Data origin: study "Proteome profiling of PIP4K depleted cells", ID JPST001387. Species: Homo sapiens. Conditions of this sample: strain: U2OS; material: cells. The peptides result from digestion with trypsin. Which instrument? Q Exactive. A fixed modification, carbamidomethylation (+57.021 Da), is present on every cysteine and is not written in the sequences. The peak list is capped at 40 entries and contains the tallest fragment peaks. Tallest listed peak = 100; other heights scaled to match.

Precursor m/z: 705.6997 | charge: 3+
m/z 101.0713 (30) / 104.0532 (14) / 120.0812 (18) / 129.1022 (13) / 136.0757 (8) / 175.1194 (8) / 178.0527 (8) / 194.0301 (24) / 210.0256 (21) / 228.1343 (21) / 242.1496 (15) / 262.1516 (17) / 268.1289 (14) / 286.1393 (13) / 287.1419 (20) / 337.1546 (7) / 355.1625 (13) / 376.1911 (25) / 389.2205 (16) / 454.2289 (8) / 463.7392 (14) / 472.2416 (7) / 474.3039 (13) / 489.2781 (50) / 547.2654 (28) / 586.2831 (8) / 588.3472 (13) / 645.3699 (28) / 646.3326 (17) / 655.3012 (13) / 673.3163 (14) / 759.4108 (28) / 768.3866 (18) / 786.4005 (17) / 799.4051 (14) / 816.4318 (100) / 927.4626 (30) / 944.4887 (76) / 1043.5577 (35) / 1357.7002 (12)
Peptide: [+42.0106]-MLPSTSVNSLVQGNGVLNSR
Estimated confidence: very strong, 99%
Mods: acetylation on the N-terminus; Molecular formula: C88H151N27O31S; Theoretical neutral mass: 2114.0790 Da; Mass error: -0.8 ppm; Intensity explained: 67%; Bond coverage: 11 of 19; Source protein: Protein unc-50 homolog (UNC50, Q53HI1); Protein positions: 1-20; Organism: Homo sapiens; Measured neutral mass: 2114.077 Da; Residues the ladder does not order: M1-L2, P3-L10
Fragment annotation:
y8: 816.43
y9: 944.49
y4: 489.28
y10: 1043.56
y9-17: 927.46
immonium Q: 101.07
y7: 759.41
y6: 645.37
y3: 376.19
int(VQ): 228.13
b2: 287.14
y2: 262.15
y9-18(2+): 463.74
y8-17: 799.41
int(PST-18): 268.13
immonium M: 104.05
y5: 588.35
int(PST): 286.14
int(PSTSVN): 586.28
y1: 175.12
int(PSTSV): 472.24